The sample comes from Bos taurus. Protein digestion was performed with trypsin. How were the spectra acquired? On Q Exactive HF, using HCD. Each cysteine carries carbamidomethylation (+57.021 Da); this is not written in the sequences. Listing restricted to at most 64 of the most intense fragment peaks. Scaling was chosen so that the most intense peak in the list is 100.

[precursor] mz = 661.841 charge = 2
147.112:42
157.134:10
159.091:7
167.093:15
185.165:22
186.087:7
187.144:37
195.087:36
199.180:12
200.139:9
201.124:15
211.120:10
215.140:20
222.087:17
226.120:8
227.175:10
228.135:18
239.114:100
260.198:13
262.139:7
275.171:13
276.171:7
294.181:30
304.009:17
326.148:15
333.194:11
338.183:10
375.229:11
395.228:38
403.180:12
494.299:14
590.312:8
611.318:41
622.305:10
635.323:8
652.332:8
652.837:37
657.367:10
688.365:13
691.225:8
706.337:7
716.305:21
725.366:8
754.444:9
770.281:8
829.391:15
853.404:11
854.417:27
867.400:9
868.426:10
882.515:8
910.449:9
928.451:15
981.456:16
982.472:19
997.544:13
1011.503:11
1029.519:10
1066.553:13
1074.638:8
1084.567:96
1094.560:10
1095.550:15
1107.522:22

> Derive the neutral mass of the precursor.
Evaluating 2 × (m/z − 1.00728) gives 1321.667 Da.

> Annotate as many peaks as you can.
b2+ (239.11), y9+ (1084.57), y1+ (147.11), y10++ (611.32), y3+ (395.23), prec-H2O++ (652.84), y2+ (294.18), b6+ (716.31), b3+ (326.15), b7+ (829.39), b8+ (928.45), int VT (201.12), y4+ (494.30), y8+ (997.54), y9-H2O+ (1066.55), b9-H2O+ (1011.50), a2+ (211.12), b9+ (1029.52), b8-H2O+ (910.45), y6+ (754.44), y7+ (882.52), y2-H2O+ (276.17)

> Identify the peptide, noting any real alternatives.
THSDQFLVTFK
Conf.: secure

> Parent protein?
ATP synthase F(1) complex subunit gamma, mitochondrial (ATP5F1C, P05631), residues 144 to 154.

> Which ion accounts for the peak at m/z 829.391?
It is b7+ at m/z 829.391: the first 7 residues (THSDQFL), charge 1+.

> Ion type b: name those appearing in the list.
b2, b3, b6, b7, b8 and b9.

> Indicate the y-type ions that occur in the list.
y1, y2, y3, y4, y6, y7, y8, y9 and y10.